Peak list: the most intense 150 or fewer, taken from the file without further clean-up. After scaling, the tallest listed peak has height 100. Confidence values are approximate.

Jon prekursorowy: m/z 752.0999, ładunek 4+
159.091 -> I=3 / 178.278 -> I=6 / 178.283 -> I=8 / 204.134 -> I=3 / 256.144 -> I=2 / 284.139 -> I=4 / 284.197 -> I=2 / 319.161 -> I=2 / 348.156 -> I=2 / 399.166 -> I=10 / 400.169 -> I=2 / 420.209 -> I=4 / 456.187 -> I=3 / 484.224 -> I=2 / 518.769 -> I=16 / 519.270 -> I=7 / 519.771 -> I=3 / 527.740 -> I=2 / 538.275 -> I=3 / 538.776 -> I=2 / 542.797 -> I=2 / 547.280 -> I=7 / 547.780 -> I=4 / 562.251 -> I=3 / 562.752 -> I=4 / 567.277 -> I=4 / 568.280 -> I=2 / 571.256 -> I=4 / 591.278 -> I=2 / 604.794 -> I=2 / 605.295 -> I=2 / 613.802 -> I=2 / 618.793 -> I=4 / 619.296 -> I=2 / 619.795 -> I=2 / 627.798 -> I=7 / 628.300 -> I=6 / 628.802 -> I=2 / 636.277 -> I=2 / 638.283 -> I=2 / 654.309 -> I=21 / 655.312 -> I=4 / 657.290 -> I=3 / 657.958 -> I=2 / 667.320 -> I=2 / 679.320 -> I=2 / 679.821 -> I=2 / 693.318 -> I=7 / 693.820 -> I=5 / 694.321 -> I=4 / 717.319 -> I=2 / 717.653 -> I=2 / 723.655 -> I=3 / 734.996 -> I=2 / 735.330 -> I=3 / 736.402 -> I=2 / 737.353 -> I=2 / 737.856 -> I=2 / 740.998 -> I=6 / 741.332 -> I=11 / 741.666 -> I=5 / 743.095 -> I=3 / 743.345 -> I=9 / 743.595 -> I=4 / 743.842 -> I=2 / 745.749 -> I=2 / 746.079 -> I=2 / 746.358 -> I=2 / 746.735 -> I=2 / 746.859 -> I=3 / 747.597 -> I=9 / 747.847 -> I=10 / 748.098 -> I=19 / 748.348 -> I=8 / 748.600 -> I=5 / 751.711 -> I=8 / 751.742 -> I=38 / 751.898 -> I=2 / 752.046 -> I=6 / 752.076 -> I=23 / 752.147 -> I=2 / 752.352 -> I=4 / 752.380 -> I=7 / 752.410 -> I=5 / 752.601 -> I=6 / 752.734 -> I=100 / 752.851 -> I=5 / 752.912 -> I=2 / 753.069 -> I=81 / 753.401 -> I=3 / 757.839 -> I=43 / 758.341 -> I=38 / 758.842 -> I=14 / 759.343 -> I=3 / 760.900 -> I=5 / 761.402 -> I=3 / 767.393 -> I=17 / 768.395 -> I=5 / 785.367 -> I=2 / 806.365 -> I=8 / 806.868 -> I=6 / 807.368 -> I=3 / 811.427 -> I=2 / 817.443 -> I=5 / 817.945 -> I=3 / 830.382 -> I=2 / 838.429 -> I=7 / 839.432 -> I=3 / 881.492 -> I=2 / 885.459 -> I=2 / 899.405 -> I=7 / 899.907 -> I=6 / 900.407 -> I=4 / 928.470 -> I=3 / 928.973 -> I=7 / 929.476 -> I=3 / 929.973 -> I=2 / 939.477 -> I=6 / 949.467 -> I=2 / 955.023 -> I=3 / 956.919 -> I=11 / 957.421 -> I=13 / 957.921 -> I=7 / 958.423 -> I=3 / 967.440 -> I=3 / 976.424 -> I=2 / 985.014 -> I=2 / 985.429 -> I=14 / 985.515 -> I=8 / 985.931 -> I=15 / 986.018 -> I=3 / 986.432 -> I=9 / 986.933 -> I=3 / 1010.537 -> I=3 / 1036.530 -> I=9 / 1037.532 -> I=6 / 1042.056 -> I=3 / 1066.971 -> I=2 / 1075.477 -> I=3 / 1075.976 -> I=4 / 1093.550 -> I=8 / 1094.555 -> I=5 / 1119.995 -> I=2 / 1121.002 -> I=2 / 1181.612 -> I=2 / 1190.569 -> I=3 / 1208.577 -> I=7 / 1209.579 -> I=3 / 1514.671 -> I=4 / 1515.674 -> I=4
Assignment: RAFYEYHSSLMEPWDGPTAISFTDGK
Probability correct: 0.99
Mods: none
Precursor error: +0.1 ppm
Backbone bonds with an ion: 21 of 25
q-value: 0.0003
Source protein: Glutamate synthase [NADPH] large chain (gltA, P39812)
Location: 333-358
Organism: Bacillus subtilis
Precursor neutral mass: 3004.370 Da
Order not fixed by the main ion series: R1-Y4, G25-K26
Explained peaks:
| m/z | ion |
|---|---|
| 757.839 | b12(2+) |
| 758.341 | b12(2+) 13C |
| 654.309 | y6 |
| 748.098 | p-NH3(4+) 13C |
| 767.393 | y7 |
| 518.769 | y10(2+) |
| 985.931 | b16(2+) 13C |
| 758.842 | b12(2+) 13C2 |
| 985.429 | b16(2+) |
| 957.421 | b15(2+) 13C |
| 956.919 | b15(2+) |
| 747.847 | p-NH3(4+) |
| 399.166 | internal PWD |
| 986.432 | b16(2+) 13C2 |
| 1036.530 | y10 |
| 747.597 | p-H2O(4+) |
| 748.348 | p-NH3(4+) 13C2 |
| 1093.550 | y11 |
| 806.365 | b13(2+) |
| 519.270 | y10(2+) 13C |
| 627.798 | b10(2+) |
| 693.318 | b11(2+) |
| 1208.577 | y12 |
| 899.405 | b14(2+) |
| 838.429 | y8 |
| 957.921 | b15(2+) 13C2 |
| 547.280 | y11(2+) |
| 806.868 | b13(2+) 13C |
| 899.907 | b14(2+) 13C |
| 1037.532 | y10 13C |
| 628.300 | b10(2+) 13C |
| 939.477 | y9 |
| 693.820 | b11(2+) 13C |
| 768.395 | y7 13C |
| 748.600 | p-NH3(4+) 13C3 |
| 1094.555 | y11 13C |
| 1515.674 | b12 13C |
| 567.277 | y5 |
| 420.209 | y4 |
| 655.312 | y6 13C |
| 618.793 | b10-H2O(2+) |
| 900.407 | b14(2+) 13C2 |
| 1514.671 | b12 |
| 284.139 | y5(2+) |
| 1075.976 | b18-H2O(2+) 13C |
| 547.780 | y11(2+) 13C |
| 562.752 | b9-H2O(2+) 13C |
| 571.256 | b9(2+) |
| 694.321 | b11(2+) 13C2 |
| 986.933 | b16(2+) 13C3 |
| 1190.569 | y12-H2O |
| 807.368 | b13(2+) 13C2 |
| 159.091 | imm W |
| 1209.579 | y12 13C |
| 746.859 | y14(2+) 13C |
| 839.432 | y8 13C |
| 657.290 | b16(3+) |
| 958.423 | b15(2+) 13C3 |
| 967.440 | b7 |
| 1075.477 | b18-H2O(2+) |
| 562.251 | b9-H2O(2+) |
| 456.187 | internal PWDG |
| 204.134 | y2 |
| 538.275 | b4 |
| 759.343 | b12(2+) 13C3 |
| 519.771 | y10(2+) 13C2 |
| 568.280 | y5 13C |
| 604.794 | y12(2+) |
| 667.320 | b5 |
| 746.358 | y14(2+) |
| 638.283 | b15(3+) |
| 737.353 | y14-H2O(2+) |
| 319.161 | y3 |
| 737.856 | y14-H2O(2+) 13C |
| 527.740 | b8(2+) |
| 619.795 | b10-H2O(2+) 13C2 |
| 484.224 | b7(2+) |
| 628.802 | b10(2+) 13C2 |
| 619.296 | b10-H2O(2+) 13C |
| 976.424 | b16-H2O(2+) |
| 400.169 | internal PWD 13C |
| 1119.995 | b19(2+) |
| 605.295 | y12(2+) 13C |
| 830.382 | b6 |

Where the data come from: The sample material stems from Bacillus subtilis subsp. subtilis str. 168. Sample details: strain: 168; material: cells, soluble proteome; treatment: in-cell crosslinking with DSSO; extract: crosslinked peptides enriched by cation exchange and size exclusion chromatography. The protease here was trypsin. Spectra from Orbitrap Fusion Lumos.